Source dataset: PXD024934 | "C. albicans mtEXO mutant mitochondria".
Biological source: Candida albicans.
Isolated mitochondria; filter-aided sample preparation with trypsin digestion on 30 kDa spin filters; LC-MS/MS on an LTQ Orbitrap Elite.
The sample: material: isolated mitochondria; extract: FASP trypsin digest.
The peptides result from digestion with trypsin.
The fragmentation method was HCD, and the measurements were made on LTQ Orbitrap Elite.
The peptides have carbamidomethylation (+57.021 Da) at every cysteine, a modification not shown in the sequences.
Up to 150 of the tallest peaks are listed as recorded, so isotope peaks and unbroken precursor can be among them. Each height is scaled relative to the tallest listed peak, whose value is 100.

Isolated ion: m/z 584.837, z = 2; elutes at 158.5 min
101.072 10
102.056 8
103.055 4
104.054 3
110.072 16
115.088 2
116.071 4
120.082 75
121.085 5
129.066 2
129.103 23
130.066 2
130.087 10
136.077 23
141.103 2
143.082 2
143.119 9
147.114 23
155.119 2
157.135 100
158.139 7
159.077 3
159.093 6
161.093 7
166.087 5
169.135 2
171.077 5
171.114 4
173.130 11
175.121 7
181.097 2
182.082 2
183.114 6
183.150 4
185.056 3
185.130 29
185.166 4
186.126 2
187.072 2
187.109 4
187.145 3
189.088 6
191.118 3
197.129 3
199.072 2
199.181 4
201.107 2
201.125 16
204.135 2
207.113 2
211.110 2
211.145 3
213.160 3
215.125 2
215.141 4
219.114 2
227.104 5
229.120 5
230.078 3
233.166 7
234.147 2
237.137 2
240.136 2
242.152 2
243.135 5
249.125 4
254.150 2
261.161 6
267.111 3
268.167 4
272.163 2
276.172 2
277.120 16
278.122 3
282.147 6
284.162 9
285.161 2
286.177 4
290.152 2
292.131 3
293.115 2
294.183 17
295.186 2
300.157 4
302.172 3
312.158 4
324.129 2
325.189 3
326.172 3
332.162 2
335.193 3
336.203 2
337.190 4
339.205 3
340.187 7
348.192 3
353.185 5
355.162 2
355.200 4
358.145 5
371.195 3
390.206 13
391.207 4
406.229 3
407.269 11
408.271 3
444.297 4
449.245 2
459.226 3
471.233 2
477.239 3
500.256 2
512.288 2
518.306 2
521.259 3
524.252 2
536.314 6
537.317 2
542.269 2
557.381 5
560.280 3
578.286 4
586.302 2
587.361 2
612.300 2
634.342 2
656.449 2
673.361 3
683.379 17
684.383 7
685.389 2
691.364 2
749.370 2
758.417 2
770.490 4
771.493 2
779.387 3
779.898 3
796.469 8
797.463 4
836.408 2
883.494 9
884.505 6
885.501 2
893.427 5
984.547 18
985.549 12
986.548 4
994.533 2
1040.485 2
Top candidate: AITSIFELFK
Est. probability: 99%
Competing matches: -
PTMs: none | Backbone bonds with an ion: 8 of 9 | Protein: Mismatch repair ATPase (MSH2, Q5A102) | Location: 295-304 | Taxon: Candida albicans | Residues the ladder does not order: A1-I2
Matched peaks:
102.056,immonium E
120.082,immonium F
121.085,immonium F isotope
129.103,y1-H2O
130.087,y1-NH3
147.114,y1
157.135,a2
158.139,a2 isotope
161.093,int(TS-CO)
171.077,int(TS-H2O)
173.130,int(SI-CO)
183.114,int(SI-H2O)
185.130,b2
187.145,int(IT-CO)
189.088,int(TS)
197.129,int(IT-H2O)
201.125,int(SI)
215.141,int(IT)
233.166,int(IF-CO)
243.135,int(EL)
249.125,int(FE-CO)
261.161,int(IF)
268.167,b3-H2O
276.172,y2-H2O
277.120,int(FE)
278.122,int(FE) isotope
284.162,int(ITS-H2O)
286.177,b3
294.183,y2
295.186,y2 isotope
302.172,int(ITS)
348.192,int(SIF)
355.200,b4-H2O
390.206,int(IFE)
391.207,int(IFE) isotope
407.269,y3
408.271,y3 isotope
449.245,int(TSIF)
477.239,int(SIFE)
518.306,y4-H2O
536.314,y4
537.317,y4 isotope
683.379,y5
684.383,y5 isotope
685.389,y5 2nd isotope
796.469,y6
883.494,y7
884.505,y7 isotope
885.501,y7 2nd isotope
984.547,y8
985.549,y8 isotope
986.548,y8 2nd isotope